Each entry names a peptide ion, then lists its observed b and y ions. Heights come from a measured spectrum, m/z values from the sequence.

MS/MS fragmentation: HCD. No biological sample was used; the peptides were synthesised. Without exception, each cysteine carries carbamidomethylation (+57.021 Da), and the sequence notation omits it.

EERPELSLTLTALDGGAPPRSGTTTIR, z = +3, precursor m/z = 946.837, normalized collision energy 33
175.119 313 (y1)
288.203 27 (y2)
415.194 155 (b3)
528.272 25 (b9++)
543.307 87 (y10++)
635.338 30 (b11++)
635.847 999 (y13++)
641.289 68 (b5)
693.360 29 (y14++)
785.421 49 (y16++)
835.945 38 (y17++)
943.010 88 (y19++)
1043.069 56 (y21++)
1055.537 33 (b9)
1099.611 73 (y22++)
1168.621 30 (b10)
1212.658 208 (y24++)
1213.665 160 (y12)
1568.817 152 (b14)
1569.834 135 (y16)

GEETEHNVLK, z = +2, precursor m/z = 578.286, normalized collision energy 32
147.113 999 (y1)
187.071 793 (b2)
260.197 355 (y2)
316.114 217 (b3)
399.157 126 (b7++)
417.162 158 (b4)
420.732 365 (y7++)
473.308 304 (y4)
485.254 324 (y8++)
610.367 498 (y5)
739.410 388 (y6)
797.306 351 (b7)
840.457 560 (y7)
896.374 544 (b8)
969.500 471 (y8)
1009.458 369 (b9)

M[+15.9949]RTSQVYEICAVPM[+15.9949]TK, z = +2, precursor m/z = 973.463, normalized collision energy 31
147.113 59 (y1)
248.160 143 (y2)
395.196 39 (y3)
492.249 999 (y4)
506.232 109 (b8++)
562.774 38 (b9++)
591.317 48 (y5)
678.308 37 (b11++)
719.350 92 (b6)
882.414 66 (b7)
1011.456 130 (b8)
1124.541 84 (b9)
1355.608 94 (b11)
1454.677 534 (b12)

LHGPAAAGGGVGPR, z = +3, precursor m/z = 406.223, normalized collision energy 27
175.119 65 (y1)
214.634 65 (y4++)
243.145 147 (y5++)
251.150 79 (b2)
271.656 46 (y6++)
272.172 83 (y2)
274.153 80 (b6++)
300.167 45 (y7++)
308.172 28 (b3)
309.672 108 (b7++)
329.193 999 (y3)
335.685 42 (y8++)
338.182 82 (b8++)
366.693 65 (b9++)
395.204 44 (b10++)
405.224 17 (b4)
406.722 86 (y10++)
428.262 163 (y4)
476.262 130 (b5)
485.283 287 (y5)
542.305 343 (y6)
547.299 619 (b6)
552.289 21 (y13++)
599.326 749 (y7)
618.336 185 (b7)
670.363 121 (y8)
675.357 93 (b8)
732.379 46 (b9)
741.400 16 (y9)
789.400 234 (b10)

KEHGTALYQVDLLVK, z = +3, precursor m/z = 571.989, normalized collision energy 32
147.113 223 (y1)
246.181 261 (y2)
258.145 54 (b2)
277.140 42 (b5++)
312.659 175 (b6++)
343.726 11 (y6++)
359.265 177 (y3)
369.201 478 (b7++)
395.204 73 (b3)
407.755 20 (y7++)
450.732 273 (b8++)
452.225 10 (b4)
472.349 242 (y4)
489.287 70 (y8++)
514.762 156 (b9++)
553.273 76 (b5)
564.296 14 (b10++)
587.376 541 (y5)
621.809 112 (b11++)
624.310 567 (b6)
678.351 47 (b12++)
686.445 973 (y6)
728.912 12 (y13++)
734.893 10 (b13++)
737.394 999 (b7)
814.503 742 (y7)
900.457 298 (b8)
977.567 398 (y8)
1028.516 84 (b9)
1090.651 35 (y9)

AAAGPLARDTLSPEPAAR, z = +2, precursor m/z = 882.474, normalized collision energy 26
175.119 171 (y1)
414.246 888 (y4)
640.341 114 (y6)
727.373 94 (y7)
747.407 46 (y14++)
775.918 72 (y15++)
811.436 76 (y16++)
823.442 302 (b9)
941.505 484 (y9)
1037.574 48 (b11)
1056.532 70 (y10)
1124.606 146 (b12)
1350.701 999 (b14)
1518.791 49 (b16)
1589.828 159 (b17)

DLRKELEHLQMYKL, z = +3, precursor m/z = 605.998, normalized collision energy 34
132.102 721 (y1)
229.118 173 (b2)
260.197 579 (y2)
378.224 38 (b6++)
385.219 58 (b3)
423.260 65 (y3)
466.755 49 (y7++)
511.275 463 (b8++)
513.314 40 (b4)
567.817 464 (b9++)
631.846 999 (b10++)
642.357 94 (b5)
682.359 95 (y5)
697.366 636 (b11++)
755.441 100 (b6)
778.898 268 (b12++)
794.437 118 (y12++)
842.946 85 (b13++)
884.484 140 (b7)
1021.543 46 (b8)

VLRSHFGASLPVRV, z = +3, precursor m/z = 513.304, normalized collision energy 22
118.086 14 (y1)
213.160 10 (b2)
235.658 121 (y4++)
292.200 27 (y5++)
297.180 115 (b5++)
370.714 415 (b6++)
373.256 9 (y3)
399.224 276 (b7++)
434.743 533 (b8++)
470.309 999 (y4)
473.279 197 (y9++)
478.259 415 (b9++)
534.801 484 (b10++)
583.393 109 (y5)
593.352 342 (b5)
663.375 33 (y12++)
670.425 264 (y6)
719.917 31 (y13++)
740.420 16 (b6)
741.462 107 (y7)
798.483 234 (y8)
868.479 13 (b8)
945.552 25 (y9)
1068.595 23 (b10)

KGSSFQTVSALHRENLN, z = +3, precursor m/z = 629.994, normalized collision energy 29
133.061 496 (y1)
186.124 112 (b2)
246.145 77 (y2)
273.156 51 (b3)
318.161 124 (b6++)
360.188 162 (y3)
368.685 223 (b7++)
391.699 374 (y6++)
418.219 66 (b8++)
448.241 212 (y7++)
461.735 186 (b9++)
483.759 115 (y8++)
507.256 207 (b5)
527.275 302 (y9++)
576.810 135 (y10++)
622.325 139 (b12++)
627.333 134 (y11++)
635.315 264 (b6)
645.331 403 (y5)
691.363 105 (y12++)
700.376 110 (b13++)
736.362 541 (b7)
764.897 173 (y13++)
782.390 999 (y6)
808.413 93 (y14++)
821.918 682 (b15++)
835.431 184 (b8)
851.929 210 (y15++)
878.460 529 (b16++)
880.440 801 (y16++)
895.474 338 (y7)
922.463 124 (b9)
966.512 279 (y8)
993.500 311 (b10)
1053.544 703 (y9)
1106.584 154 (b11)
1152.612 95 (y10)
1253.660 79 (y11)

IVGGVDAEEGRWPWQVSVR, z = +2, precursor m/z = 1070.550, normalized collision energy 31
175.119 247 (y1)
213.160 40 (b2)
274.187 48 (y2)
361.219 61 (y3)
460.288 44 (y4)
588.346 31 (y5)
635.844 228 (y10++)
700.365 183 (y11++)
800.405 999 (y13++)
871.478 173 (y7)
964.474 82 (y17++)
1057.558 147 (y8)
1083.543 109 (b11)
1269.622 48 (b12)
1552.754 37 (b14)
1680.813 37 (b15)

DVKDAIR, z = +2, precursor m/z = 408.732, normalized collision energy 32
175.119 260 (y1)
215.103 46 (b2)
288.203 38 (y2)
301.685 378 (y5++)
343.198 12 (b3)
351.219 153 (y6++)
359.240 381 (y3)
458.225 21 (b4)
474.267 999 (y4)
529.262 7 (b5)
602.362 747 (y5)
642.346 4 (b6)
701.430 11 (y6)

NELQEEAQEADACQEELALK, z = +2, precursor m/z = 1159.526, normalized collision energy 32
147.113 122 (y1)
244.093 999 (b2)
260.197 140 (y2)
331.234 279 (y3)
357.177 757 (b3)
444.318 275 (y4)
485.235 212 (b4)
573.361 148 (y5)
614.278 199 (b5)
702.403 143 (y6)
743.321 128 (b6)
814.358 72 (b7)
830.462 100 (y7)
990.492 210 (y8)
1061.530 289 (y9)
1071.459 44 (b9)
1176.557 295 (y10)
1247.594 399 (y11)
1376.636 310 (y12)
1504.695 136 (y13)
1575.732 255 (y14)
1704.775 101 (y15)
1833.817 90 (y16)